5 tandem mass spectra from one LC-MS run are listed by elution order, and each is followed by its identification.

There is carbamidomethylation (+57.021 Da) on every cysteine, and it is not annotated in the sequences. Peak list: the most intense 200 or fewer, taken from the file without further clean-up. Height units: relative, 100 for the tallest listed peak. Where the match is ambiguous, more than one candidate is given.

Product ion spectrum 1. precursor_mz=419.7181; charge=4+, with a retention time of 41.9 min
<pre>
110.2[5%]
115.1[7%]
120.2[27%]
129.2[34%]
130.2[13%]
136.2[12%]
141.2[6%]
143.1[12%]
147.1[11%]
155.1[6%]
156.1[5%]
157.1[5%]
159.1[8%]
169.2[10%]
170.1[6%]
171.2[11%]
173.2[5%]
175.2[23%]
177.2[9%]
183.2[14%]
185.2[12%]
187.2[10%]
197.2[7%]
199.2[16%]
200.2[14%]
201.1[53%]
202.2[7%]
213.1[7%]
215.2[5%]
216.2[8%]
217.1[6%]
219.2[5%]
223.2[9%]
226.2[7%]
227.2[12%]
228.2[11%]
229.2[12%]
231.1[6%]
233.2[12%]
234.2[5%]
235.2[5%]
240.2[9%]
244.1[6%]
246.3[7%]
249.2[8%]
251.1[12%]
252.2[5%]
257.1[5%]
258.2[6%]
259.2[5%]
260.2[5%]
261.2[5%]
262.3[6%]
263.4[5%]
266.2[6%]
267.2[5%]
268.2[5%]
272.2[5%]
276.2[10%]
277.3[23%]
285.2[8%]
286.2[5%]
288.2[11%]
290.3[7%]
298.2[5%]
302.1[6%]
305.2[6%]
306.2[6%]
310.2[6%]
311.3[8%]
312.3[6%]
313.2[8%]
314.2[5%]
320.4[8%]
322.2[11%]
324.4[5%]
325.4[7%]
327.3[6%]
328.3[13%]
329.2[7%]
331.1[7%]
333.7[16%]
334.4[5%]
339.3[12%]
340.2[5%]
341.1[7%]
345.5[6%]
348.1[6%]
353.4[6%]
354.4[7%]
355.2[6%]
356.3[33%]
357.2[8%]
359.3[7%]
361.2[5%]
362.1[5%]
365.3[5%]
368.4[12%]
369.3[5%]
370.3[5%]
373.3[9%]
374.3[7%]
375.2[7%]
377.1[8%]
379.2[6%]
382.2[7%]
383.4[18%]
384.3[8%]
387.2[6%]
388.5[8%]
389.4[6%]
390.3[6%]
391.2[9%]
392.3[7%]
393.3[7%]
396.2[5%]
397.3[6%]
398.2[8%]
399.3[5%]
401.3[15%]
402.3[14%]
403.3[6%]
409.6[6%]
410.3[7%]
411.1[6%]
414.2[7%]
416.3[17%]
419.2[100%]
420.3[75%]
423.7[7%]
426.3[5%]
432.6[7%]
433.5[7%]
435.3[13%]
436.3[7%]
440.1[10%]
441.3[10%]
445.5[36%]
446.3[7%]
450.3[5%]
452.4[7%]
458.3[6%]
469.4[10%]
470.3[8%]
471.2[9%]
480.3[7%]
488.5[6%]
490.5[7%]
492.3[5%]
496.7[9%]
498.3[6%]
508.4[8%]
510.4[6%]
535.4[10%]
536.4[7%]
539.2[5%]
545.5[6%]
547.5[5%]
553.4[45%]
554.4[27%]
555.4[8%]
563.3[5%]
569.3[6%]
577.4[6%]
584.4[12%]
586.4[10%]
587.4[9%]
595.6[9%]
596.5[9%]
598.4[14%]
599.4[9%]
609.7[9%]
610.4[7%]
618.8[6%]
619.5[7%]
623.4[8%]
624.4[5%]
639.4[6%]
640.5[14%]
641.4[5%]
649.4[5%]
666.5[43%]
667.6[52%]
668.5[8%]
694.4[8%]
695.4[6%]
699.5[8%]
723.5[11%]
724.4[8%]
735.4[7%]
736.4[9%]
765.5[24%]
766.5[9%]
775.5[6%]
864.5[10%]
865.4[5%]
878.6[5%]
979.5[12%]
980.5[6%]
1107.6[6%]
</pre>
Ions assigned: 175.2 (y1 +R); 322.2 (y2 +F); 435.3 (y3 +L); 598.4 (y4 +Y); 735.4 (y5 +H); 864.5 (y6 +E); 979.5 (y7 +D); 490.5 (y7²⁺); 1107.6 (y8 +K); 667.6 (y10²⁺ +PE); 445.5 (y10³⁺); 229.2 (b2 +ID); 201.1 (a2); 110.2 (imm. H); 120.2 (imm. F); 136.2 (imm. Y); 865.4 (y6 M+1); 980.5 (y7 M+1)
Assignment: IDIPEKDEHYLFR as its M+1 isotope
Match confidence: secure, 99%
Lower-ranked matches: n/a
Calculated mass: 1673.8413 Da | Share of listed intensity explained: 15% | Order not fixed by the main ion series: I1-D2, P4-E5

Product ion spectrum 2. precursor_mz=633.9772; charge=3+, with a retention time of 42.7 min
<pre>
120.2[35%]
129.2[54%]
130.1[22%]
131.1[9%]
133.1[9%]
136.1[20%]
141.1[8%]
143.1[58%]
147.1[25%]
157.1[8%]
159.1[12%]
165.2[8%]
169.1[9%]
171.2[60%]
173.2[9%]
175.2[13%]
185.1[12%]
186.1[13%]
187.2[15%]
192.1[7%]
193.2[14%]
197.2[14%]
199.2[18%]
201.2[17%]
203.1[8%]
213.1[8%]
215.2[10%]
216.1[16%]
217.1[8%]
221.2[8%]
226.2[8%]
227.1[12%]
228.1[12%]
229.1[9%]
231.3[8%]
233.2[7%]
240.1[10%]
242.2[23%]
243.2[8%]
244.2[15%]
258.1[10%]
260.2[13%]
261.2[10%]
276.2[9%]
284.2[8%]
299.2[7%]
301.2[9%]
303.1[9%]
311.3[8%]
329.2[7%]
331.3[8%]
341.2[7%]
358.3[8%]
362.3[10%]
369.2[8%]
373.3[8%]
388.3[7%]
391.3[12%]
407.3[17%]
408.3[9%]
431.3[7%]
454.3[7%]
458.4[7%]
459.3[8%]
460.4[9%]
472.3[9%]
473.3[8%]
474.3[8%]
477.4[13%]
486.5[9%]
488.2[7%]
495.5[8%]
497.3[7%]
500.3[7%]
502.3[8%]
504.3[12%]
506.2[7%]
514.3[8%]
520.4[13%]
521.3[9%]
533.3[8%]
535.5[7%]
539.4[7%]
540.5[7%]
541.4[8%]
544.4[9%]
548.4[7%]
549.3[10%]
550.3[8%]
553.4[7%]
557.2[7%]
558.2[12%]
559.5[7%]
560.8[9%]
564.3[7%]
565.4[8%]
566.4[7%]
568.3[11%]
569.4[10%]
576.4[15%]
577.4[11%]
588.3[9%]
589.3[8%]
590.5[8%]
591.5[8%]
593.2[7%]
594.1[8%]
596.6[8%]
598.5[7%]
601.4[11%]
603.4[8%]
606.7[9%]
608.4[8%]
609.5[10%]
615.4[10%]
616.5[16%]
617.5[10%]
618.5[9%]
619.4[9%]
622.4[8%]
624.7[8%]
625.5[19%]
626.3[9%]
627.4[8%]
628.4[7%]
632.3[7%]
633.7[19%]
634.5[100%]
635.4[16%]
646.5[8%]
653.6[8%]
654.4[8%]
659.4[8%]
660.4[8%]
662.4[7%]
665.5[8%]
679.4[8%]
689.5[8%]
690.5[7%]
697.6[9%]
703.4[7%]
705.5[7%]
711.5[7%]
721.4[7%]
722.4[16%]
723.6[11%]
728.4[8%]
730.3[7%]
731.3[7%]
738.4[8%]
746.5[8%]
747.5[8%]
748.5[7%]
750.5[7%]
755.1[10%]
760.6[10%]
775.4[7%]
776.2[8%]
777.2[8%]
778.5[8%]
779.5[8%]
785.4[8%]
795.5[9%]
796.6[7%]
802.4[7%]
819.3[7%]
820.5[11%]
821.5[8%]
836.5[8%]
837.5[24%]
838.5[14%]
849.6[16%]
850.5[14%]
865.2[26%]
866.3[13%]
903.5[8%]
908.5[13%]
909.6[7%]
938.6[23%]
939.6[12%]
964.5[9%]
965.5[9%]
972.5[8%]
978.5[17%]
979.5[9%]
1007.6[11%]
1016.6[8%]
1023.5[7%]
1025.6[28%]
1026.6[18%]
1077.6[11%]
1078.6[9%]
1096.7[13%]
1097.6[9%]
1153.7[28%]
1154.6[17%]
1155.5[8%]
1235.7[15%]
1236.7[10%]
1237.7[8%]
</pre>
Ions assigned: 147.1 (y1 +K); 362.3 (y3 +SK); 477.4 (y4 +D); 576.4 (y5 +V); 689.5 (y6 +L); 849.6 (y7 +C); 978.5 (y8 +E); 1077.6 (y9 +V); 539.4 (y9²⁺); 1235.7 (y11 +GT); 697.6 (y13²⁺ +SA); 755.1 (y14²⁺ +D); 836.5 (y15²⁺ +Y); 865.2 (y16²⁺ +G); 171.2 (b2 +AV); 391.3 (b4 +GY); 506.2 (b5 +D); 593.2 (b6 +S); 721.4 (b8 +AG); 129.2 (y1-H2O); 143.1 (a2); 136.1 (imm. Y); 979.5 (y8 M+1); 1078.6 (y9 M+1); 1236.7 (y11 M+1)
Assignment: AVGYDSAGTVECLVDSKK as its M+1 isotope
Match confidence: secure, 99%
Lower-ranked matches: n/a
Calculated mass: 1897.9091 Da | Share of listed intensity explained: 19% | Protein's organism: Exaiptasia diaphana | Order not fixed by the main ion series: A1-V2, S16-K17

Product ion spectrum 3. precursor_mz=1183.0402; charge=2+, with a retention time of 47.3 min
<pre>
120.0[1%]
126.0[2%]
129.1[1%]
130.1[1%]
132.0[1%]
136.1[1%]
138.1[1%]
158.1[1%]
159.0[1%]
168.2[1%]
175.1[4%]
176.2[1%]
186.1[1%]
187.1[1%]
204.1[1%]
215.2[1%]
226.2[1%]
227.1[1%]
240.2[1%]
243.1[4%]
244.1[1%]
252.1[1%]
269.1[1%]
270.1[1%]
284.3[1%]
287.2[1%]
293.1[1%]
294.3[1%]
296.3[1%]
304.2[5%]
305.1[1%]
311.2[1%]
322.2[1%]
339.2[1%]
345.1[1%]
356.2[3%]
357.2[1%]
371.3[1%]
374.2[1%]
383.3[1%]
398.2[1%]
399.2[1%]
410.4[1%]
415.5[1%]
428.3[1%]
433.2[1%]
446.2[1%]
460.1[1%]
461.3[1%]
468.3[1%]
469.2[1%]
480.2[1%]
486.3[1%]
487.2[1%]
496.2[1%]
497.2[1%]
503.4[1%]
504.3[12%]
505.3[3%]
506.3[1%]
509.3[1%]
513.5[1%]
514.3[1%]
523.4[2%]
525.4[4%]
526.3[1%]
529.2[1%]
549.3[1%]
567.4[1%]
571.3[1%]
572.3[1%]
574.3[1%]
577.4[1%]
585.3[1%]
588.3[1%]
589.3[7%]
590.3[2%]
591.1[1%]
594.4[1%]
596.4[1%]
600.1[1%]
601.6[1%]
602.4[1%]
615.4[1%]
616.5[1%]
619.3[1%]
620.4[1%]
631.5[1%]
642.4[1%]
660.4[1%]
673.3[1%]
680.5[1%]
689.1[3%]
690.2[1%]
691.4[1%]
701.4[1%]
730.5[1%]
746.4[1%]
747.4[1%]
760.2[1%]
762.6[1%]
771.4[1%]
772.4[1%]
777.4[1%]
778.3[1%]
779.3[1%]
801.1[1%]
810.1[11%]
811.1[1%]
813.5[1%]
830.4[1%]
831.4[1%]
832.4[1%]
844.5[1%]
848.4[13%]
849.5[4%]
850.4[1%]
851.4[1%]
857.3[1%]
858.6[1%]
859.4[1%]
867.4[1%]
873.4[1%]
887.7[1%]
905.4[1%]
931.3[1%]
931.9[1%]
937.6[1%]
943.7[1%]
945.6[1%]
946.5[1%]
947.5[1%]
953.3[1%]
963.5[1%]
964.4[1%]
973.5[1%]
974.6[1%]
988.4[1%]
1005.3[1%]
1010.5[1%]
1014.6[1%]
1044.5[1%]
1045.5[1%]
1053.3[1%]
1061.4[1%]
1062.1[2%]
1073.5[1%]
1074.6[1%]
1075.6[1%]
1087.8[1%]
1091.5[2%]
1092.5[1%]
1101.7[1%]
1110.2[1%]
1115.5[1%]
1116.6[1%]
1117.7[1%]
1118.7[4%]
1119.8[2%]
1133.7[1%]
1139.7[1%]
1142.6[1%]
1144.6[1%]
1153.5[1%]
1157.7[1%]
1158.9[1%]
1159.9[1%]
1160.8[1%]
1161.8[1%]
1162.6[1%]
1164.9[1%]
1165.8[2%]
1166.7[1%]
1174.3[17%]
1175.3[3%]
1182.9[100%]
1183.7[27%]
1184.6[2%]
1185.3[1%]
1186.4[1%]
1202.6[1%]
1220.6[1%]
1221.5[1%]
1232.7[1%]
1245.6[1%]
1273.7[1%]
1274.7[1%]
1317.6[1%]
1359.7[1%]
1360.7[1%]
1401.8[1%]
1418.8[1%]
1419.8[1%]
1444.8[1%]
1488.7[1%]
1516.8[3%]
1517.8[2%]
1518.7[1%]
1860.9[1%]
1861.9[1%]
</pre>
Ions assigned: 175.1 (y1 +R); 304.2 (y2 +E); 433.2 (y3 +E); 504.3 (y4 +A); 619.3 (y5 +D); 777.4 (y7 +SA); 848.4 (y8 +A); 1091.5 (y10 +QD); 1220.6 (y11 +E); 689.1 (y12²⁺ +R); 810.1 (y14²⁺ +LE); 243.1 (b2 +NQ); 356.2 (b3 +L); 503.4 (b4 +F); 746.4 (b6 +QD); 1144.6 (b9 +LER); 1273.7 (b10 +E); 1401.8 (b11 +Q); 1516.8 (b12 +D); 1860.9 (b16); 158.1 (y1-NH3); 487.2 (y4-NH3); 673.3 (y6-NH3); 830.4 (y8-H2O); 226.2 (b2-NH3); 339.2 (b3-NH3); 215.2 (a2); 120.0 (imm. F); 357.2 (b3 M+1); 505.3 (y4 M+1); 747.4 (b6 M+1); 778.3 (y7 M+1); 849.5 (y8 M+1); 1092.5 (y10 M+1); 1221.5 (y11 M+1); 1517.8 (b12 M+1); 1861.9 (b16 M+1)
Assignment: NQLFQDLEREQDASADAEER as its M+1 isotope
Match confidence: secure, 99%
Lower-ranked matches: n/a
Calculated mass: 2363.0626 Da | Share of listed intensity explained: 25% | Order not fixed by the main ion series: N1-Q2, Q5-D6, L7-E8, S14-A15

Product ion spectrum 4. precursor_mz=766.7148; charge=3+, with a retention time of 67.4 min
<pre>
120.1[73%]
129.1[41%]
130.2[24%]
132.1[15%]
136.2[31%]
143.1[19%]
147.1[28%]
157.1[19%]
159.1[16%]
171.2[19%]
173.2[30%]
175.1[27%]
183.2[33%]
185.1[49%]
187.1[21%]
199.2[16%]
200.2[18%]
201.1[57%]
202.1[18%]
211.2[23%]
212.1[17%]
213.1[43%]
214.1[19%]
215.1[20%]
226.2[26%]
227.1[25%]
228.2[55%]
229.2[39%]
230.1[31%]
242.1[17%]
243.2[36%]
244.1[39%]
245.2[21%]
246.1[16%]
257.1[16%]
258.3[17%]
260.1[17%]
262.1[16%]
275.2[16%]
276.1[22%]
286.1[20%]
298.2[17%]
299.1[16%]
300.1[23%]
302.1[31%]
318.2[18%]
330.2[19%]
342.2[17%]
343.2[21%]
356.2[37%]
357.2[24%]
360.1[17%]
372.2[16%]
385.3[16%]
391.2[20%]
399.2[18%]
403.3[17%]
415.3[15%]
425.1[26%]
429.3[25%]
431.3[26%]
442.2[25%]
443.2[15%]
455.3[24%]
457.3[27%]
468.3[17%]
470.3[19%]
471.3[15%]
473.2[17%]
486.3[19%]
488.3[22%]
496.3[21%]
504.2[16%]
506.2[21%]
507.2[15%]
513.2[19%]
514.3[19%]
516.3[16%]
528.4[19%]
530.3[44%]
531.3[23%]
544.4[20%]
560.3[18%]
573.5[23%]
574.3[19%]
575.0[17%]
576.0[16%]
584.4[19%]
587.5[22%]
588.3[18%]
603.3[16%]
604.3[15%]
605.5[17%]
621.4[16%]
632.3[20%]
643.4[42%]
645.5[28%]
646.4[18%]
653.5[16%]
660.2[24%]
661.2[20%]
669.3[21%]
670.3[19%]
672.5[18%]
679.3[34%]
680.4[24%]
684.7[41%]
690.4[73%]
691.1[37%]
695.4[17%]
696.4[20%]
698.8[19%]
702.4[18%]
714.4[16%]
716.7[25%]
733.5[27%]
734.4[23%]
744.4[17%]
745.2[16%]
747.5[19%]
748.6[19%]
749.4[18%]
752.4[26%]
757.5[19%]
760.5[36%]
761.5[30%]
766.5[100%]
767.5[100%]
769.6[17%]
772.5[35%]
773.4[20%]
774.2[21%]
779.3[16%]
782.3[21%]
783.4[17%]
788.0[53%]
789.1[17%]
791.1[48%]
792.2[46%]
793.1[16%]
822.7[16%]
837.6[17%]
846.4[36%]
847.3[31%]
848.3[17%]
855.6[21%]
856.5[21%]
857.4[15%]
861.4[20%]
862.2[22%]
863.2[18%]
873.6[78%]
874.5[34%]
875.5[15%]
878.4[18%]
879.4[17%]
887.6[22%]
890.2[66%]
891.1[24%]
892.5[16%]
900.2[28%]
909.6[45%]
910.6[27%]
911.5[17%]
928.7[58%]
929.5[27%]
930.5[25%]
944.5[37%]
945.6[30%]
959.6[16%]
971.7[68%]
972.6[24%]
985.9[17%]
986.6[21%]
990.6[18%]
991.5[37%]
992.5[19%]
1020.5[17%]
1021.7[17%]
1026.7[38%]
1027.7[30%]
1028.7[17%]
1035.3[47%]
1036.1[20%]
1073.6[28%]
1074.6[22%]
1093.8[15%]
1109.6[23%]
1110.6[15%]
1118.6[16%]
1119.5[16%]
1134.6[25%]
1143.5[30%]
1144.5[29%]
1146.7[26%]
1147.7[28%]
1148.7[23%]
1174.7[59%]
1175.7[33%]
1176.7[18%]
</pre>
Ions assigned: 147.1 (y1 +K); 275.2 (y2 +K); 403.3 (y3 +Q); 516.3 (y4 +L); 645.5 (y5 +E); 873.6 (y7 +ID); 944.5 (y8 +A); 1073.6 (y9 +E); 1174.7 (y10 +T); 752.4 (y13²⁺ +DDV); 788.0 (y14²⁺ +A); 890.2 (y16²⁺ +GF); 971.7 (y17²⁺ +Y); 228.2 (b2 +IN); 356.2 (b3 +Q); 769.6 (b14²⁺); 200.2 (a2); 120.1 (imm. F); 136.2 (imm. Y); 874.5 (y7 M+1); 1074.6 (y9 M+1); 1175.7 (y10 M+1)
Assignment: INQYGFADDVTEAIDELQKK as its M+1 isotope
Match confidence: secure, 99%
Lower-ranked matches: n/a
Calculated mass: 2296.1223 Da | Share of listed intensity explained: 16% | Protein's organism: Exaiptasia diaphana | Order not fixed by the main ion series: I1-N2, G5-F6, D8-V10

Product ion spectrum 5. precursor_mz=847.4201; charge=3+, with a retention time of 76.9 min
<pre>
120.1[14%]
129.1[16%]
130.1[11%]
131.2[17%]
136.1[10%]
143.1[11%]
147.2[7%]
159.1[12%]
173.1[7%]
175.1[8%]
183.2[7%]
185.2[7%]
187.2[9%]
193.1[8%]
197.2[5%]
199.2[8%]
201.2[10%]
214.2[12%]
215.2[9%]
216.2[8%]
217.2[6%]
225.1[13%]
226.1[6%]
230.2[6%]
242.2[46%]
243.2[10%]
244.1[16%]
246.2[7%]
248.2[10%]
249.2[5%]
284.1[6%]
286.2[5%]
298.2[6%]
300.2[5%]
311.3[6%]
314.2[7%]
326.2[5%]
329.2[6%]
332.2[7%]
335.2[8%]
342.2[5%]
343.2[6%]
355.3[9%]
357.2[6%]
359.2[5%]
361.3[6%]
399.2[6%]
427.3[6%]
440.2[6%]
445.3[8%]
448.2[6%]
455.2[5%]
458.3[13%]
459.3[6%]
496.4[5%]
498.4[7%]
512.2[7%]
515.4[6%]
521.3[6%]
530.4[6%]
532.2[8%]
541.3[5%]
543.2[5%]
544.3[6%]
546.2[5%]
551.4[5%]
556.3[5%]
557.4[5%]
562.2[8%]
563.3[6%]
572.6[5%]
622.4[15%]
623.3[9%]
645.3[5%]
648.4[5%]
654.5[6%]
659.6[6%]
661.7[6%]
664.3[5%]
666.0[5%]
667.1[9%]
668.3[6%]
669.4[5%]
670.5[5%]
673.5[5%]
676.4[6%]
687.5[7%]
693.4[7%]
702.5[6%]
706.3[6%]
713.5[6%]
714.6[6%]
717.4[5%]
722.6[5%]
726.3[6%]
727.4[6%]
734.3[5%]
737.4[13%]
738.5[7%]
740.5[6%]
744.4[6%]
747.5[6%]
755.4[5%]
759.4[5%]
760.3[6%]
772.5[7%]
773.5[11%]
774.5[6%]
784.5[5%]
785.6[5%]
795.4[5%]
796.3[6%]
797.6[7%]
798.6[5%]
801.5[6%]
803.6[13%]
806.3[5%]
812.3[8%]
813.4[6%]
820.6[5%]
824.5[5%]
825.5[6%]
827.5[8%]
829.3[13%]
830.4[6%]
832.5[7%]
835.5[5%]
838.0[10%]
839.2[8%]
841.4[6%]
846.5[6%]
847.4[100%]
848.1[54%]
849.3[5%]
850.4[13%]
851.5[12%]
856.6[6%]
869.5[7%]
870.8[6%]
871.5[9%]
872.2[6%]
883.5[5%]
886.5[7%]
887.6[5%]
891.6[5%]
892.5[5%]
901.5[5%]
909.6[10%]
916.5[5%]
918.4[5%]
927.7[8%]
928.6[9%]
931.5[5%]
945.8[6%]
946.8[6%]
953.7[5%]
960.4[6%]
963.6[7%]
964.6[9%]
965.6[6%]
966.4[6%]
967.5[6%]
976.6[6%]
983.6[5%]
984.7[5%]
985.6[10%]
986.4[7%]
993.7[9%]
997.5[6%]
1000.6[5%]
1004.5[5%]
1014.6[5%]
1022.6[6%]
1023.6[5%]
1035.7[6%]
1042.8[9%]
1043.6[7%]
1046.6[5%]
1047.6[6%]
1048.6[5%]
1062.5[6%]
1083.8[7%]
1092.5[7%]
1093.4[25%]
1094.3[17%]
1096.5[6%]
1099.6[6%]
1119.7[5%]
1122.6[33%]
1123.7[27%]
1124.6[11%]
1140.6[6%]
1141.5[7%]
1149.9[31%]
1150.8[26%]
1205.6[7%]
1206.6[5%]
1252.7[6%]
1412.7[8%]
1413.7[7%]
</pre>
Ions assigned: 147.2 (y1 +K); 248.2 (y2 +T); 361.3 (y3 +L); 521.3 (y4 +C); 622.4 (y5 +T); 737.4 (y6 +D); 850.4 (y7 +L); 963.6 (y8 +L); 1092.5 (y9 +E); 1252.7 (y10 +C); 1412.7 (y11 +C); 827.5 (y13²⁺ +KI); 927.7 (y15²⁺ +LS); 1042.8 (y17²⁺ +DD); 1093.4 (y18²⁺ +T); 1149.9 (y19²⁺ +L); 242.2 (b2 +LQ); 355.3 (b3 +L); 886.5 (b8); 1014.6 (b9 +K); 129.1 (y1-H2O); 738.5 (y6 M+1); 1413.7 (y11 M+1)
Assignment: LQLTDDLSKICCELLDTCLTK as its M+1 isotope
Match confidence: secure, 99%
Lower-ranked matches: n/a
Calculated mass: 2538.2379 Da | Share of listed intensity explained: 16% | Protein's organism: Exaiptasia diaphana | Order not fixed by the main ion series: L1-Q2, L7-S8

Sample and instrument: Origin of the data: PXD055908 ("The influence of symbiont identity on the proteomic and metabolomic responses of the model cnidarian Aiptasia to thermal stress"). Source organism: Exaiptasia diaphana. Experimental condition: material: host tissue fraction (symbionts removed). Proteins were proteolysed with trypsin. The instrument was Orbitrap Fusion Lumos, and the fragmentation method was HCD. Fragments were measured at unit resolution, so match them within 0.5 m/z.